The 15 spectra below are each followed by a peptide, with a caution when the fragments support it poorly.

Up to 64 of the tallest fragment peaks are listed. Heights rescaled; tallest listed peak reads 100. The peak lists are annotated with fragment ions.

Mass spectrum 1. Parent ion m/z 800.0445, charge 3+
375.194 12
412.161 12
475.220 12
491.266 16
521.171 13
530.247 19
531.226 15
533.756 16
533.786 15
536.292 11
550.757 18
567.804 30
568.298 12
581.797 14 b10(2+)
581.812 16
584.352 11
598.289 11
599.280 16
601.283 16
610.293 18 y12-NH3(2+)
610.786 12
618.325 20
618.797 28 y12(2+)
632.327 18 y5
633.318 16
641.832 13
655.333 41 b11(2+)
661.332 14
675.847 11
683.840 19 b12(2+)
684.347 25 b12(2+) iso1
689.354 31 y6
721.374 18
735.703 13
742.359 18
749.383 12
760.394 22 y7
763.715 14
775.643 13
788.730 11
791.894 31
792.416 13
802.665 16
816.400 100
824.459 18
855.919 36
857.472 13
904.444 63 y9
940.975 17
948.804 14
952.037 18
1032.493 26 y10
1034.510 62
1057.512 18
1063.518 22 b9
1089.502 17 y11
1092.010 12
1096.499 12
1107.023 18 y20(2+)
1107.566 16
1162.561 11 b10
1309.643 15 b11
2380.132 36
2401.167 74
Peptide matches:
- GQTFRPDNFVFGQSGAGNNWAK | 90%
Explained intensity: 29%
Bonds covered: 9 of 21
Residues the ladder does not order: G1-Q2, T3-F9, S14-G15, N18-K22

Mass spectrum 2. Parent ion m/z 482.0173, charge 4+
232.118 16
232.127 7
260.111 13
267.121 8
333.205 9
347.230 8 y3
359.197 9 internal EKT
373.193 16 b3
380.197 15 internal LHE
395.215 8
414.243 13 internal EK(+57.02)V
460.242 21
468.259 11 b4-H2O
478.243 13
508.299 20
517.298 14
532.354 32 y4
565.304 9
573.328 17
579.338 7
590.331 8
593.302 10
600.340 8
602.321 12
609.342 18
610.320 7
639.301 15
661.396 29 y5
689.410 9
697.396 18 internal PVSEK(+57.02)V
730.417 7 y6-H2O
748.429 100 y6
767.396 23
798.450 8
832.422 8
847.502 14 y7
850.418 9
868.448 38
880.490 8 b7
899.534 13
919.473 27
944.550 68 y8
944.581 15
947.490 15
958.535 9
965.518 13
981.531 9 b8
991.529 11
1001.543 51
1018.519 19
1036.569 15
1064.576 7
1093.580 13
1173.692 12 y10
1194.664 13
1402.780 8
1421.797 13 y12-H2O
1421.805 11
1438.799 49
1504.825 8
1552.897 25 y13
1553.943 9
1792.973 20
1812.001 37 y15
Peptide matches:
- LC(+57.02)VLHEKTPVSEK(+57.02)VTK | 70%

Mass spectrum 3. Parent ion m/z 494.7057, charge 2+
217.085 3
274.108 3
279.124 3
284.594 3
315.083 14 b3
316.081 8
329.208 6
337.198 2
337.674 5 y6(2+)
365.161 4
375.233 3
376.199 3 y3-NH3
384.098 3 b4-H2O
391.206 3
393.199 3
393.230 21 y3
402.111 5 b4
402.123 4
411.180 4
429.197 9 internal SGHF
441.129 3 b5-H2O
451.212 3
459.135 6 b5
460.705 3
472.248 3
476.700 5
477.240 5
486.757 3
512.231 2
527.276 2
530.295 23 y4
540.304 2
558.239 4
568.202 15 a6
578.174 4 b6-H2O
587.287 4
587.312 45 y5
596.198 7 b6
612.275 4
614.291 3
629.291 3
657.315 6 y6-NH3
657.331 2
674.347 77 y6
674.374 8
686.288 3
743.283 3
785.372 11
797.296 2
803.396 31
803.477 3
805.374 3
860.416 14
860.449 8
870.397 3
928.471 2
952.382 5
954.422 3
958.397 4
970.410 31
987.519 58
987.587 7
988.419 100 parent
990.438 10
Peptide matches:
- C(+57.02)N(-17.03)GSGHFAR | 45%

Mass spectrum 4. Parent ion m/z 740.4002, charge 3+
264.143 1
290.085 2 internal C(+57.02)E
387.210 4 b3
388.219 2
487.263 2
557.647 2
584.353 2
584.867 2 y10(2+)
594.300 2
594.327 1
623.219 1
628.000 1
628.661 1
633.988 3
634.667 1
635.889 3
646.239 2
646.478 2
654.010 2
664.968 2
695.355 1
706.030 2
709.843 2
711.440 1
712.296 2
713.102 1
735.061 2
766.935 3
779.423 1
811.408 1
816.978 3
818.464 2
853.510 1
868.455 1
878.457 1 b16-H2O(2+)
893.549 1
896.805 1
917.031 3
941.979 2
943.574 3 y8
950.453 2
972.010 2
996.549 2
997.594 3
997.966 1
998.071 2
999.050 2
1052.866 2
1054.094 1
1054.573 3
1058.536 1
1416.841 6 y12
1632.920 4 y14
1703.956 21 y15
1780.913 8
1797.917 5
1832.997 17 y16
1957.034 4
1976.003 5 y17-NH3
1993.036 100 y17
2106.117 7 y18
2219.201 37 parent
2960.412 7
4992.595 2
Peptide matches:
- LIC(+57.02)EATN(+0.98)FTPKPITVSWLK | 90%
Explained intensity: 66%
Bonds covered: 8 of 18
Residues the ladder does not order: T6-N7, F8-T9, P10-K11, P12-K19

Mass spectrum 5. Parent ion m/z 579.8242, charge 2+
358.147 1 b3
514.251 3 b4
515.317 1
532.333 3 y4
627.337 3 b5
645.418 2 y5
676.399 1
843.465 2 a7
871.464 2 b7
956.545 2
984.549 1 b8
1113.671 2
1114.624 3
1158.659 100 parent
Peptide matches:
- C(+39.99)ITRLPFLR | 40%

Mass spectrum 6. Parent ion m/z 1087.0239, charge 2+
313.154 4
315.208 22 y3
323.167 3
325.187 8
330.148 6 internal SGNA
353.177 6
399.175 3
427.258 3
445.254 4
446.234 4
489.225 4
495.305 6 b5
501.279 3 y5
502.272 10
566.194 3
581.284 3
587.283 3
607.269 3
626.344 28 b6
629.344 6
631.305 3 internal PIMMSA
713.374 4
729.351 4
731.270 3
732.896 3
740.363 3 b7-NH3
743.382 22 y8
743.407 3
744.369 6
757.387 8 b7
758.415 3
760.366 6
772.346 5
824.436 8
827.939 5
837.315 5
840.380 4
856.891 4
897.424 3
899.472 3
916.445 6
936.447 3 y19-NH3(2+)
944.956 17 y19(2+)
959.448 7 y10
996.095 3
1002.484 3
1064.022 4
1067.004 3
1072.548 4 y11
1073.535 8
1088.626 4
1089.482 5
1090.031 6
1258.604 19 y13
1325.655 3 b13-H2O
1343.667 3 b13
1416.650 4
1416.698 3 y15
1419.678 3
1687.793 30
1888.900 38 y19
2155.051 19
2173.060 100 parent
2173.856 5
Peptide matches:
- GINPIMMSAGELESGNAGEPAK | 90%
Explained intensity: 56%
Bonds covered: 11 of 21
Residues the ladder does not order: G1-N3, P4-I5, S8-A9, G10-E11, G15-A17, G18-E19, P20-K22

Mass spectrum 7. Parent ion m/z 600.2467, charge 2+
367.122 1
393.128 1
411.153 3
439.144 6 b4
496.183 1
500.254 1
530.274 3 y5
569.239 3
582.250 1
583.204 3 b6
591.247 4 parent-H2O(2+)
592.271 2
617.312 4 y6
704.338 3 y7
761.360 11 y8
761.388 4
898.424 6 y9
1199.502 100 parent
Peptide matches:
- C(+39.99)GTHGSSGSNPR | 40%

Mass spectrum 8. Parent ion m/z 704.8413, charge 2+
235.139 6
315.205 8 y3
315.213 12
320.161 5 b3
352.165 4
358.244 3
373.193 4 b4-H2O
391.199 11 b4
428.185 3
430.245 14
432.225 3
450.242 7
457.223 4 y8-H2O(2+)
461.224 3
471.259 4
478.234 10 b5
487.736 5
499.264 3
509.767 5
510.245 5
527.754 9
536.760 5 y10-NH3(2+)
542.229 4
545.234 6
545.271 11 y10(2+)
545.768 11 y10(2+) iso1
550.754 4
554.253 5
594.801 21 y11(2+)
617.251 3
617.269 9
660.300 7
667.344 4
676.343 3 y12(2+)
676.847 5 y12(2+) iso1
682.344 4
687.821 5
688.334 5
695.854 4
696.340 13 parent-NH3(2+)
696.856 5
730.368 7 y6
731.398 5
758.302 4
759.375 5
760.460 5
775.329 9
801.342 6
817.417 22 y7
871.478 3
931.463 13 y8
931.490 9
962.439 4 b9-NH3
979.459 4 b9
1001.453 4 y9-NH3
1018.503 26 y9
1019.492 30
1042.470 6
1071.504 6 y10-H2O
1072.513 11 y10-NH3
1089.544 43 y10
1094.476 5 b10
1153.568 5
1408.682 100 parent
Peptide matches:
- GYVASNSK(+57.02)DDPAK | 50%
- GYVASNSKD(+57.02)DPAK | 20%

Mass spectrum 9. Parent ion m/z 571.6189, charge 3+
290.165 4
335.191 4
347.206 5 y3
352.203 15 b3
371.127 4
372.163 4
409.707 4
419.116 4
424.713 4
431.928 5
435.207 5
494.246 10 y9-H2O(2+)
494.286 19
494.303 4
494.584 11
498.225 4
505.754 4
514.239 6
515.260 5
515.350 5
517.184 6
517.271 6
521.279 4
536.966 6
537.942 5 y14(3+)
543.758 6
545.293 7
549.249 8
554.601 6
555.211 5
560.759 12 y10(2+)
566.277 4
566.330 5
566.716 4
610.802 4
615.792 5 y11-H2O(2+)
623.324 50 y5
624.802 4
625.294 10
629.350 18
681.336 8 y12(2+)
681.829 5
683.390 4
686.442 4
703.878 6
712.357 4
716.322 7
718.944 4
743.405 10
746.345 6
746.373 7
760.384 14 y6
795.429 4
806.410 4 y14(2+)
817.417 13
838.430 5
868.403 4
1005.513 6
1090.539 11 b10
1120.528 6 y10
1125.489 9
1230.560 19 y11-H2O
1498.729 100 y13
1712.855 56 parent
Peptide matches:
- TIHIQDSTGHEFATR | 99%
Explained intensity: 52%
Bonds covered: 7 of 14
Residues the ladder does not order: I4-Q5, D6-G9, E11-F12, A13-R15

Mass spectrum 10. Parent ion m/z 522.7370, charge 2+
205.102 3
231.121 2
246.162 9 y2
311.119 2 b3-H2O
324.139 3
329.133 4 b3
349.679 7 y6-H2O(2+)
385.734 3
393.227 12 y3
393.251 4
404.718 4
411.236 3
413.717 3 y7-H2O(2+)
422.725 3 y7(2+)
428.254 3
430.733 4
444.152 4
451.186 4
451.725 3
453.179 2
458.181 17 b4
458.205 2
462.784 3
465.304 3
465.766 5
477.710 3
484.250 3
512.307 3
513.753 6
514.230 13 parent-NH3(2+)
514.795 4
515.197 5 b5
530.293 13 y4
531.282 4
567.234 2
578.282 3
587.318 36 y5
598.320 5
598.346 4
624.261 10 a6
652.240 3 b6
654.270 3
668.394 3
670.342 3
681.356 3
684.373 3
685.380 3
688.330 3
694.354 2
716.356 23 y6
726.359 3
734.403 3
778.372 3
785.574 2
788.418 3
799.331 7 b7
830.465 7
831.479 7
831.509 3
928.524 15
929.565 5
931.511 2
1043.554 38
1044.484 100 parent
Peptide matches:
- C(+39.99)GKEGHFAR | 65%

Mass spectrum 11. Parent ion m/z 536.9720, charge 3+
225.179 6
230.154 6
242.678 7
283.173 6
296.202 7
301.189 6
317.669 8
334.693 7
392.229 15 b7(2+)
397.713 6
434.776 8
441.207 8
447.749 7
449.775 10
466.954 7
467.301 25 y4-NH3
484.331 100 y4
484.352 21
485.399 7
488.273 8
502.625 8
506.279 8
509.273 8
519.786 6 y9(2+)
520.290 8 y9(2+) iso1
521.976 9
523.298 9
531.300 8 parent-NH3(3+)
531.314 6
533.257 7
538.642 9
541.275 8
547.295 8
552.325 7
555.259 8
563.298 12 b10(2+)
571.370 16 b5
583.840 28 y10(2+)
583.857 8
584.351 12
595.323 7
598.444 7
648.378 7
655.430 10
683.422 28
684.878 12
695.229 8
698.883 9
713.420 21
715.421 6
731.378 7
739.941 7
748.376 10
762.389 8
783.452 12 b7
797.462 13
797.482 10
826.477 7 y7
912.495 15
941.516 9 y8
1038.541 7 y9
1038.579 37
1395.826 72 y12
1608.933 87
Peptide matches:
- (+57.02)-GVTKKPDLNDPVLR | 20%
- GVTK(+57.02)KPDLNDPVLR | 15%

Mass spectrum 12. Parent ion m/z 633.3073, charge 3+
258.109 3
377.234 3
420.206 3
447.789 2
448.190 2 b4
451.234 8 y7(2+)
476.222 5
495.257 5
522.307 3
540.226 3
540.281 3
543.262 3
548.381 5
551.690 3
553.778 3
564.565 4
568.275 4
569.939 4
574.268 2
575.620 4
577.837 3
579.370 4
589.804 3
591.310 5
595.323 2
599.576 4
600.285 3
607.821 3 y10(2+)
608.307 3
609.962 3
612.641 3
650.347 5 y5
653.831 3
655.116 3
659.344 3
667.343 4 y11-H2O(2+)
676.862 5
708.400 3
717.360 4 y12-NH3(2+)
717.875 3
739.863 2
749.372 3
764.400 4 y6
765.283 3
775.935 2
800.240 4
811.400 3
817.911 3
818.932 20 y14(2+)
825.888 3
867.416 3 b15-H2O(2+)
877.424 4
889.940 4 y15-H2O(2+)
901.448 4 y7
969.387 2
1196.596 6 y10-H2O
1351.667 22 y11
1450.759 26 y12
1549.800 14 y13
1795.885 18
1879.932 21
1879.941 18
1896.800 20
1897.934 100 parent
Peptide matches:
- TC(+57.02)SVVHEALHNHHTQK | 90%
Explained intensity: 51%
Bonds covered: 8 of 15
Residues the ladder does not order: T1-C2, E7-L9, H12-K16

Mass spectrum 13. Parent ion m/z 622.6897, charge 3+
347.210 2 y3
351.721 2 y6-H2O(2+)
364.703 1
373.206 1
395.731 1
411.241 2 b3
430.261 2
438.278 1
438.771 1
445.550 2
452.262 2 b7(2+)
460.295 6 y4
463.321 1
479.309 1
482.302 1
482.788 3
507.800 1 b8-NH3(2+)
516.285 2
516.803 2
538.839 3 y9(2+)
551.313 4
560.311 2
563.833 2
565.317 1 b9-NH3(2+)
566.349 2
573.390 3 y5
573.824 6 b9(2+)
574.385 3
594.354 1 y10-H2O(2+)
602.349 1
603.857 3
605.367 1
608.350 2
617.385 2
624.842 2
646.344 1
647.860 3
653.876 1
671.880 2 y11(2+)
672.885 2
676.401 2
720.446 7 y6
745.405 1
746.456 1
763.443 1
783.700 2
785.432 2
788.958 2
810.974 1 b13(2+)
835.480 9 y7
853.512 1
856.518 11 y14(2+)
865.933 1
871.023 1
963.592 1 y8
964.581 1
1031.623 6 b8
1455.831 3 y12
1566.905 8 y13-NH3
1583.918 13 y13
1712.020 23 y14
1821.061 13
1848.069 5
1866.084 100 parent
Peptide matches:
- (+57.02)-PKQIHEIKDFLLTAR | 55%
- PK(+57.02)QIHEIKDFLLTAR | 15%

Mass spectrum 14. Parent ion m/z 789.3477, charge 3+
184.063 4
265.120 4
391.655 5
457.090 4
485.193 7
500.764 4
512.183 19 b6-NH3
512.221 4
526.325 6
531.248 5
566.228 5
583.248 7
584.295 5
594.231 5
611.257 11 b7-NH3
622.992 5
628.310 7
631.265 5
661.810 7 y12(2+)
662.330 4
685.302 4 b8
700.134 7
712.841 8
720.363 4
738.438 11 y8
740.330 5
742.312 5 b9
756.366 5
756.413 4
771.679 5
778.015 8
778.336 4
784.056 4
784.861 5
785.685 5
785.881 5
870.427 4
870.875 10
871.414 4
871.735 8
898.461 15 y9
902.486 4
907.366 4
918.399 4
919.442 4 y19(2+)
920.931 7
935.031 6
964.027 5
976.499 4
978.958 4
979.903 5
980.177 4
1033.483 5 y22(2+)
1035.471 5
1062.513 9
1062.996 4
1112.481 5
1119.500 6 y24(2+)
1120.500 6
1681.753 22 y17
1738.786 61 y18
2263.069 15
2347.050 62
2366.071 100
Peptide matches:
- QN(+0.98)GGGNVGGGGSTC(+57.02)YTC(+57.02)GGVGHIAK | 85%
Explained intensity: 28%
Bonds covered: 9 of 24
Residues the ladder does not order: N2-G3, G4-N6, G10-T13, C14-T16, G18-K25

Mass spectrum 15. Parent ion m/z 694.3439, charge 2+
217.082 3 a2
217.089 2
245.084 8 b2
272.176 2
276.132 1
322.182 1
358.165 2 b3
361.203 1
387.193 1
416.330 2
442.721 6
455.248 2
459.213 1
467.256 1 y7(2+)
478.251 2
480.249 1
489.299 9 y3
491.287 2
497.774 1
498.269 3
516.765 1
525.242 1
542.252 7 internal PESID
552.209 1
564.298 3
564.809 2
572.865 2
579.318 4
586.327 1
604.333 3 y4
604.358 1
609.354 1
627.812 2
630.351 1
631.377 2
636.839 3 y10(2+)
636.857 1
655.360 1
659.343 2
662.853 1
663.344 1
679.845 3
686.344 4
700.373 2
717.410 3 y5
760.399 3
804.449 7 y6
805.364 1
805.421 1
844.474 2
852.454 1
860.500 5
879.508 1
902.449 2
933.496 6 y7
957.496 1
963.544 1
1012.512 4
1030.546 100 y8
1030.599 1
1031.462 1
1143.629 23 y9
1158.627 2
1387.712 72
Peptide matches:
- DELPESIDWRK | 99%
Explained intensity: 52%
Bonds covered: 8 of 10
Residues the ladder does not order: W9-K11

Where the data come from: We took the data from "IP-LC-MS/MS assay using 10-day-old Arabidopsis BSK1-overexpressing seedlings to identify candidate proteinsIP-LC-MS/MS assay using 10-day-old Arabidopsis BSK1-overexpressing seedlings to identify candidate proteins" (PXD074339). Derived from Arabidopsis thaliana. Recorded for this sample: material: seedlings; time: 10 days; extract: anti-GFP immunoprecipitation. For digestion, trypsin was used. Acquisition details: instrument timsTOF Pro, fragmentation CID.